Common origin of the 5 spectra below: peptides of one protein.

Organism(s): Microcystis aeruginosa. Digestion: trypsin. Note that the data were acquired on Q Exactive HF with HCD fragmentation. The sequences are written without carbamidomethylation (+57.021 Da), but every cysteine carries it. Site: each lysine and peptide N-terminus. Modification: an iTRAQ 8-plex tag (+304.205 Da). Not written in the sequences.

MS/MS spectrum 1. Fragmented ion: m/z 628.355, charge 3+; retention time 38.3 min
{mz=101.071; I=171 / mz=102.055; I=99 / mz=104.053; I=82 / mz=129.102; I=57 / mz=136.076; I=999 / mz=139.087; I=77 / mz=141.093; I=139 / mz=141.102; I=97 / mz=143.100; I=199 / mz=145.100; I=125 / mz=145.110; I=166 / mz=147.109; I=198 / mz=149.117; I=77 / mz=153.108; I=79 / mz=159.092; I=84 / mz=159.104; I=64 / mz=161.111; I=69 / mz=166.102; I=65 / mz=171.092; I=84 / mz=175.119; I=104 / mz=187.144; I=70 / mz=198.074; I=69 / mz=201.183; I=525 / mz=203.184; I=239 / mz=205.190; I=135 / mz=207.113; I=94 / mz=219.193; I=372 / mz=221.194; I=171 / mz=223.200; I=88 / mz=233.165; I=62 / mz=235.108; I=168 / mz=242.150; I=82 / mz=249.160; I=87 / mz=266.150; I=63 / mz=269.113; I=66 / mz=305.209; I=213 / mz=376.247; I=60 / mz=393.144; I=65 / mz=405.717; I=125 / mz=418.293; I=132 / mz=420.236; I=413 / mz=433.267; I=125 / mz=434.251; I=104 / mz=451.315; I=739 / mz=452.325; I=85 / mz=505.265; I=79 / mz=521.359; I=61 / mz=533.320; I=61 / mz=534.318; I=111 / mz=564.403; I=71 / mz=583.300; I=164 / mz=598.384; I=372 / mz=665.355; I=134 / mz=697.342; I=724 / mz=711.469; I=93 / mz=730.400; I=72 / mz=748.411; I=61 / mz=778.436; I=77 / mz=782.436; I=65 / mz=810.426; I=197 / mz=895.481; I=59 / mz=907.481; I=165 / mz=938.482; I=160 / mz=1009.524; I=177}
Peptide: DYNLQAYLFK
Confidence: 0.99
Marked peaks:
451.315: y1
598.384: y2
711.469: y3
434.251: y8^3
420.236: b1
583.300: b2
697.342: b3
810.426: b4
938.482: b5
1009.524: b6
782.436: a4
101.071: imm. Q
136.076: imm. Y
305.209: intact tag

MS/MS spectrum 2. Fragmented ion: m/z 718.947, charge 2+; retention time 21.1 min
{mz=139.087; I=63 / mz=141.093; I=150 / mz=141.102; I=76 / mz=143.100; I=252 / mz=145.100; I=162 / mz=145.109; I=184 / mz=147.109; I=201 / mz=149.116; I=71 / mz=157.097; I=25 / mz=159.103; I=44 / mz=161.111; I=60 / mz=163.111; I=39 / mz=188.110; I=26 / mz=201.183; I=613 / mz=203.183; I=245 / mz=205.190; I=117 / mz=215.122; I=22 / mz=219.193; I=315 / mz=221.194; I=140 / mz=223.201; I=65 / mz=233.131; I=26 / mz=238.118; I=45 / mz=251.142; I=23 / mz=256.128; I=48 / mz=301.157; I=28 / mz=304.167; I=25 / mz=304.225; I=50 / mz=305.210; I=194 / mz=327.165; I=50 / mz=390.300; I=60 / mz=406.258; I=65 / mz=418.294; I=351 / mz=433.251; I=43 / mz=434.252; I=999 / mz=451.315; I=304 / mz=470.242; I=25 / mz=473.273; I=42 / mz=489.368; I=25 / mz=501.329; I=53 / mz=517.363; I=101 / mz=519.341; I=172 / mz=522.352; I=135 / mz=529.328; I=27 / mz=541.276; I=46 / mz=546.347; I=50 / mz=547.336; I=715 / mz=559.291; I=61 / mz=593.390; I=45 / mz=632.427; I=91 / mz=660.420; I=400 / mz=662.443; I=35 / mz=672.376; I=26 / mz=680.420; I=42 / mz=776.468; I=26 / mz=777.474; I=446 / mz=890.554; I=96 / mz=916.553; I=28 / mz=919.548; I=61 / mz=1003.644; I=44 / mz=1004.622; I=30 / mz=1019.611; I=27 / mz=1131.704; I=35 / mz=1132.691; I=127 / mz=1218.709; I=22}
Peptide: EIIPSAAK
Confidence: 0.99
Marked peaks:
451.315: y1
522.352: y2
593.390: y3
680.420: y4
777.474: y5
890.554: y6
1003.644: y7
434.252: b1
547.336: b2
660.420: b3
529.328: b2-H2O
406.258: a1
519.341: a2
632.427: a3
238.118: int(PSA-H2O)
256.128: int(PSA)
327.165: int(PSAA)
305.210: intact tag

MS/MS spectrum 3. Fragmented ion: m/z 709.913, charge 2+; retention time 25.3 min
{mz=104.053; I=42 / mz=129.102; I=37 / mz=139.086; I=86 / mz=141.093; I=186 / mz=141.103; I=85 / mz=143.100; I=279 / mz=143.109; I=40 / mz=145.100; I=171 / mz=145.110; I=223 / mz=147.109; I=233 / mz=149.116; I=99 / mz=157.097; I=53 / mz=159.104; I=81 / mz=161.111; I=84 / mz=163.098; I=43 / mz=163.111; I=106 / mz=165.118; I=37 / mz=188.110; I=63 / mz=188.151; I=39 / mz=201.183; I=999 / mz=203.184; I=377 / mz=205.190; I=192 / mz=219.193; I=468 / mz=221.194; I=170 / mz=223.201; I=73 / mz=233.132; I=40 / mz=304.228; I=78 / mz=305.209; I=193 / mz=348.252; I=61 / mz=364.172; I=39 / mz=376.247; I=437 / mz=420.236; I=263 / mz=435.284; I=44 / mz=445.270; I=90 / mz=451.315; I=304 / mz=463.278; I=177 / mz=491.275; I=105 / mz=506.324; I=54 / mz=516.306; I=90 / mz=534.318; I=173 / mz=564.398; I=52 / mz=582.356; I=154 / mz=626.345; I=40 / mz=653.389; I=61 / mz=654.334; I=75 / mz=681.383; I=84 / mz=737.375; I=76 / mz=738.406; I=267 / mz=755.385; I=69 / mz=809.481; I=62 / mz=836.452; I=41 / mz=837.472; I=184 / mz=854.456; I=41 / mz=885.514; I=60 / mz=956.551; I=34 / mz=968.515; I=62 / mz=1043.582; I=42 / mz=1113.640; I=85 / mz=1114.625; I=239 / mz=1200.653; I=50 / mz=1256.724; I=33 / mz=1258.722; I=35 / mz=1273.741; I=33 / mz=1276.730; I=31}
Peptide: ASAFGVMK
Confidence: 0.99
Marked peaks:
451.315: y1
582.356: y2
885.514: y5
956.551: y6
1043.582: y7
376.247: b1
463.278: b2
534.318: b3
681.383: b4
738.406: b5
837.472: b6
968.515: b7
445.270: b2-H2O
516.306: b3-H2O
348.252: a1
435.284: a2
506.324: a3
653.389: a4
809.481: a6
104.053: imm. M
305.209: intact tag

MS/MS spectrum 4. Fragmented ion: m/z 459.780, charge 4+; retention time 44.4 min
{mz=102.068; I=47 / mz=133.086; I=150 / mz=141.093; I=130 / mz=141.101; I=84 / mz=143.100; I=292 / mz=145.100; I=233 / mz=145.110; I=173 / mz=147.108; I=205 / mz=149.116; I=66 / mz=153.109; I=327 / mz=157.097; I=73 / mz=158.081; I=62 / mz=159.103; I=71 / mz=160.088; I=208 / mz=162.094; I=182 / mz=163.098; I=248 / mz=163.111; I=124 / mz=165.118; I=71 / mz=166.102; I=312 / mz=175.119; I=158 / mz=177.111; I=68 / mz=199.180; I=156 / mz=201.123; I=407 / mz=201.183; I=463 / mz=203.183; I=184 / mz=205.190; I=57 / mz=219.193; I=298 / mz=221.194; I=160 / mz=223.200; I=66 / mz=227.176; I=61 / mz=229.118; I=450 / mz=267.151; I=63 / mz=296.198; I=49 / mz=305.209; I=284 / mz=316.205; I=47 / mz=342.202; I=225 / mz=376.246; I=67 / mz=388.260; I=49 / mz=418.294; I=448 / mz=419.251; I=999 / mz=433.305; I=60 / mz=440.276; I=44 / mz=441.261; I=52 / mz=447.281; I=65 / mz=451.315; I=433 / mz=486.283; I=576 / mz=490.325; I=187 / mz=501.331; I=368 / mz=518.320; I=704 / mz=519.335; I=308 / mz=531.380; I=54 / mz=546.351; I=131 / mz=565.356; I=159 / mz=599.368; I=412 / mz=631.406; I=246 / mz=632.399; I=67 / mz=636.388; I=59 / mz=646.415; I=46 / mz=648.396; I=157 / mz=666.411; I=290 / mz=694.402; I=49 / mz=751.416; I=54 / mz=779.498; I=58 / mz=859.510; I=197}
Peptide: NVLIDLLDANK
Confidence: 0.99
Marked peaks:
451.315: y1
565.356: y2
636.388: y3
751.416: y4
419.251: b1
518.320: b2
631.406: b3
859.510: b5
433.305: y1-H2O
490.325: a2
342.202: int(LID)
305.209: intact tag

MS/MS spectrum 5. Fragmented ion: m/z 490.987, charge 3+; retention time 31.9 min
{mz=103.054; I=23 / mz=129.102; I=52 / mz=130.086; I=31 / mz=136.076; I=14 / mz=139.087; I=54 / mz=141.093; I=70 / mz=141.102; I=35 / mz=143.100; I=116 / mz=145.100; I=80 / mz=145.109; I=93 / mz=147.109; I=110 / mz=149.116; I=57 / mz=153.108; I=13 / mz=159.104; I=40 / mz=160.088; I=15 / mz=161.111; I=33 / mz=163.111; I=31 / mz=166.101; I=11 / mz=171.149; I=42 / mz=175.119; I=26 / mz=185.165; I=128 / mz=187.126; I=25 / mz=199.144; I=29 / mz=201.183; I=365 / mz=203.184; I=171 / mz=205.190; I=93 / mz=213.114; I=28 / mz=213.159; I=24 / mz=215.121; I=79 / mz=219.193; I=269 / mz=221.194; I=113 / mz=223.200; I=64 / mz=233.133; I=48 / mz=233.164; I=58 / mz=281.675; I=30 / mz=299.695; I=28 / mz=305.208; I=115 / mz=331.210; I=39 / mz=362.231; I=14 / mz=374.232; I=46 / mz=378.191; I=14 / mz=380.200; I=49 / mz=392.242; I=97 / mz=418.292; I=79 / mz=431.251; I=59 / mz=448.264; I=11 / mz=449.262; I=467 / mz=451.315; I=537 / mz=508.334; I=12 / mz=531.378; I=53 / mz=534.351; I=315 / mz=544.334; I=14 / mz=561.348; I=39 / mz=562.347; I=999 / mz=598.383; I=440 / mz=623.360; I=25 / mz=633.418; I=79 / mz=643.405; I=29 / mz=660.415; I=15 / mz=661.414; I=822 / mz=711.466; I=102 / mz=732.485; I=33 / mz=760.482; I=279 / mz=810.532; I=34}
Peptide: SGIVVIFK
Confidence: 0.99
Marked peaks:
451.315: y1
598.383: y2
299.695: y2^2
711.466: y3
810.532: y4
392.242: b1
449.262: b2
562.347: b3
661.414: b4
760.482: b5
431.251: b2-H2O
544.334: b3-H2O
643.405: b4-H2O
534.351: a3
633.418: a4
732.485: a5
171.149: int(VV-CO)
185.165: int(IV-CO)
199.144: int(VV)
213.159: int(IV)
305.208: intact tag

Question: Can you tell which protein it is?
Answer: Glucose-1-phosphate adenylyltransferase (glgC, B0JJI5).

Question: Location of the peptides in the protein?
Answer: ASAFGVMK (158-165), NVLIDLLDANK (218-228), EIIPSAAK (236-243), DYNLQAYLFK (244-253), SGIVVIFK (412-419).

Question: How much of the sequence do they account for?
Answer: Residue count: 45 covered of 429 total (10%).